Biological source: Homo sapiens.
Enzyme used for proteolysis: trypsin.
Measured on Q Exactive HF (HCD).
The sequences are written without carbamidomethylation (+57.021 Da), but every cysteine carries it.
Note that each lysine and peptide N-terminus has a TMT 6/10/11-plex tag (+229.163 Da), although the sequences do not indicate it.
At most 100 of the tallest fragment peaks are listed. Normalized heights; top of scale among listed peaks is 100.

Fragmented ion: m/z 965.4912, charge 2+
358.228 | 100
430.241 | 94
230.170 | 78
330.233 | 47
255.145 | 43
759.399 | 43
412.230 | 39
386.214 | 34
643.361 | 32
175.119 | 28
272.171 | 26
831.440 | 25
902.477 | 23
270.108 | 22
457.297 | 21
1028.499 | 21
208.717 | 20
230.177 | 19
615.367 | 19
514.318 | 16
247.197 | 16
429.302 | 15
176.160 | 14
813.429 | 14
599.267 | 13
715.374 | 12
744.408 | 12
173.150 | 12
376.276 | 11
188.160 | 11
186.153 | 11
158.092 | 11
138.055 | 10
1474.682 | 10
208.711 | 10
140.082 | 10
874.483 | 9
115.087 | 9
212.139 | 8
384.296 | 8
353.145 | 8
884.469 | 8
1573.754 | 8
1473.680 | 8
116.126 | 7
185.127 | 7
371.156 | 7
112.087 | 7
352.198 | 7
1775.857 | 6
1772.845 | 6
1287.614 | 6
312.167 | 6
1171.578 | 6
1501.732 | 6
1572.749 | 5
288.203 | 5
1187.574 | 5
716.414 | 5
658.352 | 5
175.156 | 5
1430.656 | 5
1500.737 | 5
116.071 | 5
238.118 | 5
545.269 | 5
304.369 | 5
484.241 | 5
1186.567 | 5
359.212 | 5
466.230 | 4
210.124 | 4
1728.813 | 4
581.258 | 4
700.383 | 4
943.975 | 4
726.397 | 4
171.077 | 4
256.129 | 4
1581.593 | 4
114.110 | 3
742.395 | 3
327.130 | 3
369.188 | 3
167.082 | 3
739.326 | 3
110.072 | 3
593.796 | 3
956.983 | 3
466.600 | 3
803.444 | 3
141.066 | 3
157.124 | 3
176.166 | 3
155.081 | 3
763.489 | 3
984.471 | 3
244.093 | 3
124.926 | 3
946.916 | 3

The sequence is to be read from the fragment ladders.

At charge 2+, a precursor m/z of 965.4912 gives a neutral mass of 1928.968 Da.

y series (read from the C-terminus; start 19.018, water plus a proton):
y1 175.119: +156.101 = R
y2 272.171: +97.052 = P
y4 430.241: +158.070 = maybe A + S, or G + T; order not shown
y5 545.269: +115.028 = D
y6 658.352: +113.083 = L/I
y7 759.399: +101.047 = T
y 1028.499: +269.100 = a gap (residues unknown)
y 1186.567: +158.068 = maybe A + S, or G + T; order not shown
y 1287.614: +101.047 = T
y 1473.680: +186.066 = maybe W, or A + D, or E + G; order not shown
y 1572.749: +99.069 = V
Step from the last y ion to MH+: 357.23 = Q with the terminal +229.16

In the b series, reading runs from the N-terminus and begins at a proton (1.007):
b1 358.228: +357.221 = Q with the terminal +229.16
b2 457.297: +99.069 = V
b3 514.318: +57.021 = G
b4 643.361: +129.043 = E
b5 744.408: +101.047 = T
b6 831.440: +87.032 = S
b7 902.477: +71.037 = A
b 1171.578: +269.101 = a gap (residues unknown)
b 1500.737: +329.159 = a gap (residues unknown)

So far the sequence reads QVGETSA{269.101}TLD{158.070}PR, with masses in place of the unread parts. Any L could be I.

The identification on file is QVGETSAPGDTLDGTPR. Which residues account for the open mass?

269.101 = PGD (calculated 269.101)
158.070 = GT (calculated 158.069)
The whole peptide comes to 1928.964 Da, against 1928.968 measured.

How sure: firm
Identified fragments: b_1 (358.228); y_4 (430.241); whole tag (230.170); a_1 (330.233); y_2-NH3 (255.145); y_7 (759.399); y_4-H2O (412.230); b_4 (643.361); y_1 (175.119); y_2 (272.171); b_6 (831.440); b_7 (902.477); internal PGD (270.108); b_2 (457.297); y_10 (1028.499); a_4 (615.367); b_3 (514.318); a_2 (429.302); b_6-H2O (813.429); internal PGDTLD (599.267); b_5 (744.408); y_1-NH3 (158.092); y_15 iso1 (1474.682); a_7 (874.483); b_7-H2O (884.469); y_16 iso1 (1573.754); y_15 (1473.680); internal PGDT (371.156); imm(R-NH3) (112.087); y_13 (1287.614); b_10 (1171.578); b_13 iso1 (1501.732); y_16 (1572.749); y_12 iso1 (1187.574); a_5 (716.414); y_6 (658.352); b_13 (1500.737); internal SAP-H2O (238.118); y_5 (545.269); internal PGDTL (484.241); y_12 (1186.567); y_9^2 (466.230); b_5-H2O (726.397); internal SAP (256.129); precursor-NH3^2 (956.983); a_6 (803.444); internal PG (155.081)